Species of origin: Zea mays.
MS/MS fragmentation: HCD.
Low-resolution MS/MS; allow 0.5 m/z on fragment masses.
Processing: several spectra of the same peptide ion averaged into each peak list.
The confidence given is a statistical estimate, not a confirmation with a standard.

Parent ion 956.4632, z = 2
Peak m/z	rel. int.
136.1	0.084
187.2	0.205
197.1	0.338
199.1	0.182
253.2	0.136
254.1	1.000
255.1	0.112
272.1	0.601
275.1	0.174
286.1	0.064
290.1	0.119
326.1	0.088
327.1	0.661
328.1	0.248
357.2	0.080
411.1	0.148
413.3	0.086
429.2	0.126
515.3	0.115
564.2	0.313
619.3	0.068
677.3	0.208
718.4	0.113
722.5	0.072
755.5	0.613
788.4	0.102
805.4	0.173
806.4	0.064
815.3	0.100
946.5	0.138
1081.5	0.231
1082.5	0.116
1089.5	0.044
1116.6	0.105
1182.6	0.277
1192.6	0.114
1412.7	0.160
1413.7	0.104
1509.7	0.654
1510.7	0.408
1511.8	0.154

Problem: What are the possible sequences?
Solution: LTGMPTETFEQISMAAGK (99%)

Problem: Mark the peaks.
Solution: a2 187.2; b2-18 197.1; b3-18 254.1; b3 272.1; y3 275.1; y6 564.2; y7 677.3; y14(2+) 755.5; y8-17 788.4; y8 805.4; y8 iso1 806.4; y10 1081.5; y10 iso1 1082.5; b10-18 1089.5; y11 1182.6; y13 1412.7; y13 iso1 1413.7; y14 1509.7; y14 iso1 1510.7

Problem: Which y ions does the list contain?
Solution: y3, y6, y7, y8, y10, y11, y13 and y14.

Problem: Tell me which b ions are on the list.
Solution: b3.